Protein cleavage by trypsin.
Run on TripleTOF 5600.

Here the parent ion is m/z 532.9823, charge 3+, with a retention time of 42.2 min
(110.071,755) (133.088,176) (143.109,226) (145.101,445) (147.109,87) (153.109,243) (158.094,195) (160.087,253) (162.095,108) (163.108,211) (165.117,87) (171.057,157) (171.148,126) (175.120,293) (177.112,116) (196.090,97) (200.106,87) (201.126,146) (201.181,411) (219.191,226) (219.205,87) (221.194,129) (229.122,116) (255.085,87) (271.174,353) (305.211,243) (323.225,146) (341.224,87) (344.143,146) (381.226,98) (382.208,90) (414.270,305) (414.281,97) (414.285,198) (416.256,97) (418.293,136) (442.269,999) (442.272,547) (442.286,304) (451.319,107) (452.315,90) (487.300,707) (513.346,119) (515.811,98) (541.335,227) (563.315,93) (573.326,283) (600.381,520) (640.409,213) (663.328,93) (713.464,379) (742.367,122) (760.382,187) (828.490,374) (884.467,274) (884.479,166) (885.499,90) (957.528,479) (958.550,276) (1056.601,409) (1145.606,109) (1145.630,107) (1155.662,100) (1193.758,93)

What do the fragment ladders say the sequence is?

For precursor m/z 532.9823 and charge 3+: neutral mass 1595.925 Da.

y ladder, read from the C-terminal end, beginning with water plus a proton (19.018):
y1 175.120: +156.102 = R
y3 416.256: +241.136 = a gap consistent with L/I + Q
y4 487.300: +71.044 = A
y5 600.381: +113.081 = L/I
y6 713.464: +113.083 = L/I
y7 828.490: +115.026 = D
y8 957.528: +129.038 = E
y9 1056.601: +99.073 = V
y10 1155.662: +99.061 = V
From the last y ion to the whole peptide (MH+): 441.27 = H with the terminal +304.21

The b ions, taken from the N-terminus, build up from a proton (1.007):
b1 442.272: +441.265 = H with the terminal +304.21
b2 541.335: +99.063 = V
b3 640.409: +99.074 = V
b5 884.479: +244.070 = a gap consistent with D + E, or M(+15.99) + P

From these steps alone: [iTRAQ8plex]-HVVEDLLA{241.136}R. Mass does not tell L from I, so L stands for either.

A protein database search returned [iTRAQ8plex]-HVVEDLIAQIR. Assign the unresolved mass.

QI weighs 241.143, for the gap of 241.136.
Its calculated mass is 1595.930 Da, and the precursor gives 1595.925.

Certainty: firm, 99%
Assignments: 110.071 is imm. H, 158.094 is y1-NH3, 175.120 is y1, 271.174 is b2++, 305.211 is whole tag, 344.143 is int. VED, 414.281 is a1, 416.256 is y3, 442.272 is b1, 487.300 is y4, 513.346 is a2, 541.335 is b2, 600.381 is y5, 640.409 is b3, 713.464 is y6, 828.490 is y7, 884.479 is b5, 957.528 is y8, 1056.601 is y9, 1155.662 is y10